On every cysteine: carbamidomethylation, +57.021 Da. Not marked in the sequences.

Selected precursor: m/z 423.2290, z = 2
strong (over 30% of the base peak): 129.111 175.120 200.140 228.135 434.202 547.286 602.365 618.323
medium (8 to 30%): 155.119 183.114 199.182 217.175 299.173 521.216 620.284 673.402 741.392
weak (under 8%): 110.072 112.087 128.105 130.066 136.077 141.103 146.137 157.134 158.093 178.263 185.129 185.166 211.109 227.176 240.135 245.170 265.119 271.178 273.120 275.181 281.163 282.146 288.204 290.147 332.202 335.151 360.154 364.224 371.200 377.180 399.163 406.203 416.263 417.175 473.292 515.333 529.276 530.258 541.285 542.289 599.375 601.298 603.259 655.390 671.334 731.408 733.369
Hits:
1. NLAIGSDR (confidence 99%)
Mods: none
Formula: C34H60N12O13
Theoretical neutral mass: 844.4403 Da
Mass error: +3.7 ppm
Explained intensity: 58%
Cleavages seen: 7 of 7
Termini: one end was not made by the enzyme
Peak annotations: {"112.09": "imm R-NH3", "157.13": "internal-LA-CO", "158.09": "y1-NH3+", "175.12": "y1+", "185.13": "internal-LA", "200.14": "a2+", "211.11": "b2-NH3+", "228.14": "b2+", "271.18": "a3+", "273.12": "y2-NH3+", "281.16": "b3-H2O+", "282.15": "b3-NH3+", "290.15": "y2+", "299.17": "b3+", "360.15": "y3-NH3+", "377.18": "y3+", "417.18": "y4-NH3+", "434.20": "y4+", "529.28": "y5-H2O+", "530.26": "y5-NH3+", "547.29": "y5+", "601.30": "y6-NH3+", "618.32": "y6+", "671.33": "b7+", "731.41": "y7+"}

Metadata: The sample was prepared from Rhizobium etli CFN 42. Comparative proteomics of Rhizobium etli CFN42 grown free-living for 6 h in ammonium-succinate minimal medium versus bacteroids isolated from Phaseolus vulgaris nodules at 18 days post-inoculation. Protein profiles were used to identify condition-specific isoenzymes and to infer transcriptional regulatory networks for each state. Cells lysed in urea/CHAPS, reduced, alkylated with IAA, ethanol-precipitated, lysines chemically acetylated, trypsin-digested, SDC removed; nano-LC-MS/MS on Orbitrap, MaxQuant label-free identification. Sample conditions: strain: CFN42; material: bacteroids from root nodules; setting: symbiosis with Phaseolus vulgaris; time: 18 days post-inoculation. Proteins were cut into peptides with trypsin. Which instrument and fragmentation? LTQ and HCD.